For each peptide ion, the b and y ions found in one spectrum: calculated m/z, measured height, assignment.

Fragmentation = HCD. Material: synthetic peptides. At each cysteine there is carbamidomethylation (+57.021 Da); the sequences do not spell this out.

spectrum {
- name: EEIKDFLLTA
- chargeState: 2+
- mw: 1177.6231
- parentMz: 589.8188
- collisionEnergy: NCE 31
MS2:
191.103; 100 y2 | 259.092; 13 b2 | 762.367; 8 b6
875.451; 38 b7 | 988.535; 14 b8
}

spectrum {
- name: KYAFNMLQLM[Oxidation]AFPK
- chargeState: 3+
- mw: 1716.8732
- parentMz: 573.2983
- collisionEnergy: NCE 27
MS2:
147.113; 4 y1 | 244.166; 37 y2 | 312.661; 5 b5++
361.699; 12 y6++ | 363.203; 2 b3 | 378.181; 7 b6++
391.234; 11 y3 | 425.728; 6 y7++ | 434.723; 4 b7++
462.271; 13 y4 | 482.270; 5 y8++ | 510.271; 7 b4
555.294; 4 b9++ | 609.307; 27 y5 | 624.314; 48 b5
664.331; 2 b11++ | 722.391; 68 y6 | 755.354; 100 b6
850.449; 93 y7 | 868.439; 25 b7 | 963.533; 14 y8
996.497; 16 b8 | 1109.581; 2 b9
}

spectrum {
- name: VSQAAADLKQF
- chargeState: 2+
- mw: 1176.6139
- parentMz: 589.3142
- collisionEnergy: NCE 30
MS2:
166.086; 93 y1 | 187.108; 42 b2 | 294.145; 44 y2
315.166; 49 b3 | 386.203; 48 b4 | 422.240; 56 y3
457.241; 31 b5 | 496.264; 14 y9++ | 528.278; 12 b6
535.324; 46 y4 | 539.780; 12 y10++ | 643.305; 12 b7
650.351; 40 y5 | 721.388; 69 y6 | 756.389; 18 b8
792.425; 90 y7 | 863.462; 100 y8 | 1012.542; 15 b10
1078.553; 36 y10
}

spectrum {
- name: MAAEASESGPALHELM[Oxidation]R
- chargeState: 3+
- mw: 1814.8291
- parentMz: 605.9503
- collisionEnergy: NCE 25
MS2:
175.119; 3 y1 | 203.085; 45 b2 | 274.122; 26 b3
403.165; 14 b4 | 435.238; 2 y3 | 474.202; 6 b5
491.761; 6 y8++ | 520.271; 14 y9++ | 561.234; 1 b6
563.787; 26 y10++ | 564.281; 14 y4 | 628.309; 19 y11++
671.825; 72 y12++ | 701.340; 10 y5 | 707.343; 85 y13++
771.865; 47 y14++ | 807.383; 100 y15++ | 814.424; 3 y6
842.902; 42 y16++ | 885.461; 1 y7 | 982.514; 5 y8
1039.535; 5 y9 | 1126.567; 3 y10 | 1255.610; 1 y11
}

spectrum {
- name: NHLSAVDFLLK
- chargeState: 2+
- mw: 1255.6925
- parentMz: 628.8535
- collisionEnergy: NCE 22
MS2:
147.113; 9 y1 | 252.109; 100 b2 | 260.197; 8 y2
365.193; 61 b3 | 452.225; 8 b4 | 499.259; 3 b9++
520.349; 21 y4 | 523.262; 4 b5 | 571.832; 37 y10++
622.331; 3 b6 | 635.376; 7 y5 | 734.445; 7 y6
737.358; 15 b7 | 805.482; 12 y7 | 884.426; 4 b8
892.514; 94 y8 | 997.510; 13 b9 | 1005.598; 97 y9
1110.594; 11 b10
}

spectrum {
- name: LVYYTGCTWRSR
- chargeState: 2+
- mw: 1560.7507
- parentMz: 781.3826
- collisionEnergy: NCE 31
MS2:
175.119; 37 y1 | 213.160; 100 b2 | 262.151; 22 y2
376.223; 58 b3 | 418.252; 6 y3 | 433.208; 3 y6++
461.719; 11 y7++ | 512.243; 14 y8++ | 539.286; 7 b4
593.775; 28 y9++ | 604.331; 6 y4 | 640.334; 5 b5
675.306; 96 y10++ | 697.356; 1 b6 | 705.379; 8 y5
724.841; 30 y11++ | 865.410; 3 y6 | 922.431; 15 y7
1023.479; 16 y8 | 1144.513; 4 b9 | 1186.542; 11 y9
1300.614; 8 b10 | 1349.606; 11 y10 | 1387.646; 7 b11
}

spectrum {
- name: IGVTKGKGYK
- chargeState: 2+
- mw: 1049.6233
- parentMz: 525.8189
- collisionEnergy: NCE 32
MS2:
147.113; 24 y1 | 171.113; 25 b2 | 270.181; 10 b3
310.176; 5 y2 | 340.708; 4 y6++ | 367.198; 12 y3
371.229; 6 b4 | 391.232; 22 y7++ | 440.766; 22 y8++
469.277; 100 y9++ | 495.293; 6 y4 | 499.324; 2 b5
552.314; 50 y5 | 556.345; 3 b6 | 680.409; 34 y6
684.440; 5 b7 | 741.462; 4 b8 | 781.457; 76 y7
880.525; 13 y8 | 904.525; 10 b9 | 937.547; 44 y9
}

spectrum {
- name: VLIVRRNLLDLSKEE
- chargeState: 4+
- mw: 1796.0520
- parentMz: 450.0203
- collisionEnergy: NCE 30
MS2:
148.060; 10 y1 | 213.160; 6 b2 | 277.103; 3 y2
405.198; 5 y3 | 426.282; 1 b7++ | 458.256; 2 y11+++
482.824; 6 b8++ | 492.230; 13 y4 | 528.974; 61 y13+++
539.366; 2 b9++ | 550.674; 1 b14+++ | 566.668; 100 y14+++
596.880; 43 b10++ | 605.314; 5 y5 | 653.422; 2 b11++
696.938; 1 b12++ | 720.341; 3 y6
}

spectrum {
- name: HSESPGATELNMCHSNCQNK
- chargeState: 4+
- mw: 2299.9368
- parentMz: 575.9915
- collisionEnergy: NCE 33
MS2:
147.113; 37 y1 | 225.098; 31 b2 | 261.156; 22 y2
354.141; 5 b3 | 375.664; 5 y6++ | 384.170; 5 b8++
389.214; 4 y3 | 441.173; 69 b4 | 444.193; 11 y7++
524.208; 19 y8++ | 549.245; 16 y4 | 589.729; 21 y9++
595.247; 100 b6 | 638.251; 14 b17+++ | 646.750; 59 y10++
663.288; 20 y5 | 666.284; 58 b7 | 703.292; 69 y11++
750.320; 44 y6 | 767.813; 31 y12++ | 818.337; 26 y13++
887.379; 25 y7 | 896.374; 16 b9 | 1047.409; 22 y8
1178.450; 5 y9 | 1292.493; 4 y10
}